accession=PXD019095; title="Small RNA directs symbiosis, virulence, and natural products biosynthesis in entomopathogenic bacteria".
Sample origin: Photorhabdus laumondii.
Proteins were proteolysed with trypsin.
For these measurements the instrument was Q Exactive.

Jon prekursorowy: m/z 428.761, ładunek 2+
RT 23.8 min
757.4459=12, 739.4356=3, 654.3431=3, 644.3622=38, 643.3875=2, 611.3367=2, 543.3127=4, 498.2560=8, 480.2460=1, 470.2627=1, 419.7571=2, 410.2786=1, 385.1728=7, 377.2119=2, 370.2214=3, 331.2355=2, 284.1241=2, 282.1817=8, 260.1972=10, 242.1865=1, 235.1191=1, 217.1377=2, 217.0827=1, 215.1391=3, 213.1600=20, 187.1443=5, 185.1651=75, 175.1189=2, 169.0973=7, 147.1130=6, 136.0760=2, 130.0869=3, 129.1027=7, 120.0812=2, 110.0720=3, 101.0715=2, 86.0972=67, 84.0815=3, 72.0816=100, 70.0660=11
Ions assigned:
- 147.1130: y1 +K
- 260.1972: y2 +L
- 331.2355: y3 +A
- 543.3127: y5 +DP
- 644.3622: y6 +T
- 757.4459: y7 +L
- 213.1600: b2 +VL
- 129.1027: y1-H2O
- 130.0869: y1-NH3
- 242.1865: y2-H2O
- 410.2786: y4-H2O
- 739.4356: y7-H2O
- 370.2214: y7-H2O^2
- 185.1651: a2
- 419.7571: parent-H2O^2
- 169.0973: int. PA
- 187.1443: int. LT-CO
- 215.1391: int. LT
- 217.0827: int. TD
- 282.1817: int. PAL
- 284.1241: int. DPA
- 385.1728: int. TDPA
- 70.0660: immonium P
- 72.0816: immonium V
- 84.0815: immonium K-NH3
- 86.0972: immonium L/I
Top hit: VLTDPALK
Estimated confidence: confident, 99%
Modified residues: none | Elemental formula: C39H69N9O12 | Theoretical neutral mass: 855.5066 Da | Matched intensity: 92% | Backbone bonds with an ion: 6 of 7 | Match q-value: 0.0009 | Observed mass: 855.507 Da